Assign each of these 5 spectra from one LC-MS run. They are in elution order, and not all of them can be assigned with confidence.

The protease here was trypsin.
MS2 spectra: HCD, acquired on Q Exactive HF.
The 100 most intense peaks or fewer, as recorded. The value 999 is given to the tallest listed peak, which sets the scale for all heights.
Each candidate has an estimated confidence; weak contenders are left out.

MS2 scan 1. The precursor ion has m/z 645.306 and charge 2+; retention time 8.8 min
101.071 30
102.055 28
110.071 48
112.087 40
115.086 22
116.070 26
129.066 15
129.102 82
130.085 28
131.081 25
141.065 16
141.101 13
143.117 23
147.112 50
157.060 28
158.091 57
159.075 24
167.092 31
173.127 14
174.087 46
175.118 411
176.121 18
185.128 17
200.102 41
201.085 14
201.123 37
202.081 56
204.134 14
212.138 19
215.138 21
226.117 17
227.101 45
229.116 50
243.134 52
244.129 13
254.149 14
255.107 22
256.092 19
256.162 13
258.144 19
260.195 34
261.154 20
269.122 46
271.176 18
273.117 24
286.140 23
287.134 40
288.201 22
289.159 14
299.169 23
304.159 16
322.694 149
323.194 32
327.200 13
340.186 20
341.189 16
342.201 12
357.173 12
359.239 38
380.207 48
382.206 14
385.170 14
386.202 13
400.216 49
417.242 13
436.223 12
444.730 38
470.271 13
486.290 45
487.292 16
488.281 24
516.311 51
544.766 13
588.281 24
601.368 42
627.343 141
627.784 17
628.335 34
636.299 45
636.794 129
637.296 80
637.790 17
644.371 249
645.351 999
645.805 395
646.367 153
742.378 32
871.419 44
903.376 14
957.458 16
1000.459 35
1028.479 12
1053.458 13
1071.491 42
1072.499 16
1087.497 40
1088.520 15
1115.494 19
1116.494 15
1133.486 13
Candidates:
1. NSAEEDREALR [99%]
Molecular formula: C50H84N18O22 | Calculated monoisotopic mass: 1288.6008 Da | Measured neutral mass: 1288.597 Da
What each peak is: 102.06 -> imm E, 112.09 -> imm R-NH3, 131.08 -> int SA-CO, 141.07 -> int SA-H2O, 158.09 -> y1-NH3, 159.08 -> int SA, 174.09 -> a2, 175.12 -> y1, 176.12 -> y1 M+1, 185.13 -> int AL, 201.09 -> int AE, 202.08 -> b2, 255.11 -> b3-H2O, 256.09 -> b3-NH3, 271.18 -> y2-NH3, 273.12 -> b3, 288.20 -> y2, 322.69 -> y5^2+, 323.19 -> y5^2+ M+1, 359.24 -> y3, 380.21 -> y6^2+, 444.73 -> y7^2+, 470.27 -> y4-H2O, 488.28 -> y4, 544.77 -> y9^2+, 588.28 -> y10^2+, 636.30 -> precursor-H2O^2+, 636.79 -> precursor-NH3^2+, 637.30 -> precursor-NH3^2+ M+1, 742.38 -> y6-NH3, 871.42 -> y7-NH3, 1000.46 -> y8-NH3, 1071.49 -> y9-NH3, 1072.50 -> y9-NH3 M+1, 1087.50 -> a10, 1088.52 -> y9, 1115.49 -> b10, 1116.49 -> b10 M+1

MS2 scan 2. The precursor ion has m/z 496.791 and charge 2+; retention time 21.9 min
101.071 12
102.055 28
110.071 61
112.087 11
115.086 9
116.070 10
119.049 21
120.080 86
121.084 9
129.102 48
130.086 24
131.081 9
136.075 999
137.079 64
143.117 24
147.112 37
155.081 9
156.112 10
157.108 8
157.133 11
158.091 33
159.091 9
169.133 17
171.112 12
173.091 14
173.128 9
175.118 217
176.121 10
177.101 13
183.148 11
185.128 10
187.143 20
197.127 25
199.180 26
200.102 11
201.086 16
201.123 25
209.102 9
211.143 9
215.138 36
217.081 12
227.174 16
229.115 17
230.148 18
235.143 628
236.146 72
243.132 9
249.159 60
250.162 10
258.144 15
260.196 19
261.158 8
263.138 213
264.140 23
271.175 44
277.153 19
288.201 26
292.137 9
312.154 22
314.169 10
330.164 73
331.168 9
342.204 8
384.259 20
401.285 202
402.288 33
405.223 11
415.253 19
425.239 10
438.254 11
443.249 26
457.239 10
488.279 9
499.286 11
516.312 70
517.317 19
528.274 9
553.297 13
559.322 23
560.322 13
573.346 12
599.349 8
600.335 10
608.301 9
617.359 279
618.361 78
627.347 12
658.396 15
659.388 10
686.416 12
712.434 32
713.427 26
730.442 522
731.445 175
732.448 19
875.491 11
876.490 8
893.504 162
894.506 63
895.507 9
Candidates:
1. VYLTDLLR [98%]
Molecular formula: C46H77N11O13 | Calculated monoisotopic mass: 991.5702 Da | Measured neutral mass: 991.567 Da
What each peak is: 112.09 -> imm R-NH3, 136.08 -> imm Y, 137.08 -> imm Y M+1, 157.11 -> y1-H2O, 158.09 -> y1-NH3, 175.12 -> y1, 176.12 -> y1 M+1, 187.14 -> int LT-CO, 197.13 -> int LT-H2O, 199.18 -> int LL-CO, 201.12 -> int DL-CO, 215.14 -> int LT, 217.08 -> int TD, 227.17 -> int LL, 229.12 -> int DL, 235.14 -> a2, 236.15 -> a2 M+1, 249.16 -> int YL-CO, 250.16 -> int YL-CO M+1, 263.14 -> b2, 264.14 -> b2 M+1, 271.18 -> y2-NH3, 277.15 -> int YL, 288.20 -> y2, 312.15 -> int LTD-H2O, 330.16 -> int LTD, 331.17 -> int LTD M+1, 384.26 -> y3-NH3, 401.29 -> y3, 402.29 -> y3 M+1, 438.25 -> y7-H2O^2+, 443.25 -> int LTDL, 488.28 -> precursor-NH3^2+, 499.29 -> y4-NH3, 516.31 -> y4, 517.32 -> y4 M+1, 599.35 -> y5-H2O, 600.34 -> y5-NH3, 617.36 -> y5, 618.36 -> y5 M+1, 712.43 -> y6-H2O, 730.44 -> y6, 731.45 -> y6 M+1, 732.45 -> y6 M+2, 875.49 -> y7-H2O, 876.49 -> y7-H2O M+1, 893.50 -> y7, 894.51 -> y7 M+1, 895.51 -> y7 M+2

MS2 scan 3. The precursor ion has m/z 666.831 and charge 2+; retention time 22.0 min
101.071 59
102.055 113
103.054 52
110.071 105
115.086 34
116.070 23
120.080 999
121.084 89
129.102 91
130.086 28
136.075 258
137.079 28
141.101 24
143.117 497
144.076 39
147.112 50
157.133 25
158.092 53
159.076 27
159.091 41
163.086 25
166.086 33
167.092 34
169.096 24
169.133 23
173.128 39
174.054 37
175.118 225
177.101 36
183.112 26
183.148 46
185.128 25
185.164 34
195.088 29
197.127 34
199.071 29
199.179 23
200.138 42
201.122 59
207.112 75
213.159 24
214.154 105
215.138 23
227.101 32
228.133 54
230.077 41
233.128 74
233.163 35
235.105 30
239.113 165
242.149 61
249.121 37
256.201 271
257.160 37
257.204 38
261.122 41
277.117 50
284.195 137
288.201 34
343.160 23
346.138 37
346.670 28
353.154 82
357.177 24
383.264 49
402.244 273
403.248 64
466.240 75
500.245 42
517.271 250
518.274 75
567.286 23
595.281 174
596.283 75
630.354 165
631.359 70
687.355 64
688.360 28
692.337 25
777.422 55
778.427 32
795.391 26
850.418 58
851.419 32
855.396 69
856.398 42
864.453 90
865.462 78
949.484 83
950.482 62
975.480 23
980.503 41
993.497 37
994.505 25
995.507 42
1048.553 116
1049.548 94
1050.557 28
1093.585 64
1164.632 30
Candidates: no reliable match
Measured neutral mass: 1331.647 Da

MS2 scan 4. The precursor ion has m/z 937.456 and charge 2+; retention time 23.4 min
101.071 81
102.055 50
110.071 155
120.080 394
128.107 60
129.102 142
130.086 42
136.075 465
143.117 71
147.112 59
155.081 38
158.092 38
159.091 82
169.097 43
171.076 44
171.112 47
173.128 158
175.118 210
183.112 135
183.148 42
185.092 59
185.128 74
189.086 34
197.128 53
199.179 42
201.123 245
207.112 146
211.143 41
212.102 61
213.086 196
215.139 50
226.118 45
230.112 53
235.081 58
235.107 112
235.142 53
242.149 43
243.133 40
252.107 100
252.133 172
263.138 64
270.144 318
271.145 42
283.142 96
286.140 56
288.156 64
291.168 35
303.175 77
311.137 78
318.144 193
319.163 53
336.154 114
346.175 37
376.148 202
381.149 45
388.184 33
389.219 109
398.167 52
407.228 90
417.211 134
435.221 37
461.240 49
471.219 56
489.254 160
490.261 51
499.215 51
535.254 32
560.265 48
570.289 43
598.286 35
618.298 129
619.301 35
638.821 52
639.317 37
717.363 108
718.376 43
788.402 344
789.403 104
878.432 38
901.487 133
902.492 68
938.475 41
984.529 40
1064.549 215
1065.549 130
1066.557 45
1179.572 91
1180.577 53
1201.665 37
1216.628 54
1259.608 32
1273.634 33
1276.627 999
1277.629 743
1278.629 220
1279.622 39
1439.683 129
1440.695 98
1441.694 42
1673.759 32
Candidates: unknown
Measured neutral mass: 1872.897 Da

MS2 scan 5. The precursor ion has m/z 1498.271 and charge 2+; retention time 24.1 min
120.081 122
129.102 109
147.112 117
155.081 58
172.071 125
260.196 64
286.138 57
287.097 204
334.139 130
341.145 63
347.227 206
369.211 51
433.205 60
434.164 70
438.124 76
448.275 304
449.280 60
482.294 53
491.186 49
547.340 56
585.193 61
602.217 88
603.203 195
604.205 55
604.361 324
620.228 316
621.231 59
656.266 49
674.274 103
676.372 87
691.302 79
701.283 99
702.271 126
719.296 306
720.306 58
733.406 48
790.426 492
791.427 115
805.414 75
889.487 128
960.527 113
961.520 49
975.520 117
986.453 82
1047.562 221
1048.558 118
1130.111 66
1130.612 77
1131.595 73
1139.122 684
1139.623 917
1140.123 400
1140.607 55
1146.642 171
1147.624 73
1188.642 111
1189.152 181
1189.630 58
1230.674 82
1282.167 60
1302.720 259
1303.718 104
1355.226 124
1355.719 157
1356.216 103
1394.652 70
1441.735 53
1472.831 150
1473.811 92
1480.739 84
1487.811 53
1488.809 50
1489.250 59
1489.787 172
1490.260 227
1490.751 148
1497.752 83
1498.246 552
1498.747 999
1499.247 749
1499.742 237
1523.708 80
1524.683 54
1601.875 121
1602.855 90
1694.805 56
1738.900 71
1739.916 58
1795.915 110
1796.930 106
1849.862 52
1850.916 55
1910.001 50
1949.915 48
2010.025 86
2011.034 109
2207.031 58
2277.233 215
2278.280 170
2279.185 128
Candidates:
1. NGDFGEVPGITLGHEGIGVVSAVGEGVTSLK [99%]
Molecular formula: C131H211N35O45 | Calculated monoisotopic mass: 2994.5298 Da | Measured neutral mass: 2994.527 Da
What each peak is: 120.08 -> imm F, 129.10 -> y1-H2O, 147.11 -> y1, 155.08 -> int PG, 172.07 -> b2, 260.20 -> y2, 286.14 -> int GEV, 287.10 -> b3, 334.14 -> int FGE, 347.23 -> y3, 369.21 -> int PGIT, 433.21 -> int FGEV, 434.16 -> b4, 448.28 -> y4, 449.28 -> y4 M+1, 482.29 -> int PGITL, 491.19 -> b5, 547.34 -> y5, 602.22 -> b6-H2O, 603.20 -> b6-NH3, 604.21 -> b6-NH3 M+1, 604.36 -> y6, 620.23 -> b6, 621.23 -> b6 M+1, 691.30 -> a7, 701.28 -> b7-H2O, 702.27 -> b7-NH3, 719.30 -> b7, 720.31 -> b7 M+1, 733.41 -> y7, 790.43 -> y8, 791.43 -> y8 M+1, 889.49 -> y9, 960.53 -> y10, 986.45 -> b10, 1047.56 -> y11, 1048.56 -> y11 M+1, 1130.11 -> y24-H2O^2+, 1130.61 -> y24-H2O^2+ M+1, 1139.12 -> y24^2+, 1139.62 -> y24^2+ M+1, 1140.12 -> y24^2+ M+2, 1146.64 -> y12, 1188.64 -> y25^2+, 1189.15 -> y25^2+ M+1, 1302.72 -> y14, 1303.72 -> y14 M+1, 1355.23 -> y28^2+, 1355.72 -> y28^2+ M+1, 1356.22 -> y28^2+ M+2, 1394.65 -> b14, 1472.83 -> y16, 1489.25 -> precursor-H2O^2+, 1523.71 -> b15, 1601.88 -> y17, 2277.23 -> y24